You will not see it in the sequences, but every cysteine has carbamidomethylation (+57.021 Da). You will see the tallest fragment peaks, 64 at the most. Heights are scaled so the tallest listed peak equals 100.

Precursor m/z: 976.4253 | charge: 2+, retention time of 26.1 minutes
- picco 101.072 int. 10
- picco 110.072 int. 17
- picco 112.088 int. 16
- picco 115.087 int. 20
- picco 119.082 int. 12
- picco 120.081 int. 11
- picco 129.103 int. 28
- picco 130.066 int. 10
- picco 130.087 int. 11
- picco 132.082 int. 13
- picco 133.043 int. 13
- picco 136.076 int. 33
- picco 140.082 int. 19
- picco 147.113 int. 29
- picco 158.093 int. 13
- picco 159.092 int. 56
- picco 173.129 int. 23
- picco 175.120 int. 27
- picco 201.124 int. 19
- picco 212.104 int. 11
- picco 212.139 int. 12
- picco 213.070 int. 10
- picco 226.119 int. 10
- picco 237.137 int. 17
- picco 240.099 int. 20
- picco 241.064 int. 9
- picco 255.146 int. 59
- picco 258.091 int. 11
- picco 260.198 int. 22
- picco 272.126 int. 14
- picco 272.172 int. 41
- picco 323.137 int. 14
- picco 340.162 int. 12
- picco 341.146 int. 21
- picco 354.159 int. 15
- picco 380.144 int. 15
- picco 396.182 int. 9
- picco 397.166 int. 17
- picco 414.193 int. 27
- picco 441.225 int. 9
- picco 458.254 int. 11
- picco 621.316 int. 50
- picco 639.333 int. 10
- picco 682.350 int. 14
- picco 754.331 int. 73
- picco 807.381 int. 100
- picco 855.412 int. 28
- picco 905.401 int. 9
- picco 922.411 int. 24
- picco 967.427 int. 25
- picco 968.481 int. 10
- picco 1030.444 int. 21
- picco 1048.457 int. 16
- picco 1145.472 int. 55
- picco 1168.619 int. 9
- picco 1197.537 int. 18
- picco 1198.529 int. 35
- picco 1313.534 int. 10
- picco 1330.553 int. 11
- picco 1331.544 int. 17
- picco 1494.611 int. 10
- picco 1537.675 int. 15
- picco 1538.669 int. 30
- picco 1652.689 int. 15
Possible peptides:
1. CPRPQDFEN[+0.9840]GEYWPR | 99%
Elemental formula: C86H118N24O27S
Calculated mass: 1950.8319 Da
Intensity explained: 62%
Bonds covered: 10 of 14
Measured neutral mass: 1950.836 Da
Fragment ions: 101.072 [imm Q], 112.088 [imm R-NH3], 120.081 [imm F], 133.043 [a1], 136.076 [imm Y], 158.093 [y1-NH3], 159.092 [imm W], 175.120 [y1], 226.119 [PQ internal], 255.146 [y2-NH3], 258.091 [b2], 272.172 [y2], 341.146 [PQD internal], 396.182 [b3-H2O], 397.166 [b3-NH3], 414.193 [b3], 441.225 [y3-NH3], 458.254 [y3], 621.316 [y4], 754.331 [b6], 807.381 [y6], 922.411 [y7], 967.427 [parent-H2O 2+], 1030.444 [b8], 1145.472 [b9], 1198.529 [y9], 1313.534 [y10], 1331.544 [b11], 1494.611 [b12], 1538.669 [y12]

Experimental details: Digestion of the proteins employed trypsin. Spectra were acquired by HCD fragmentation; the instrument was Q Exactive.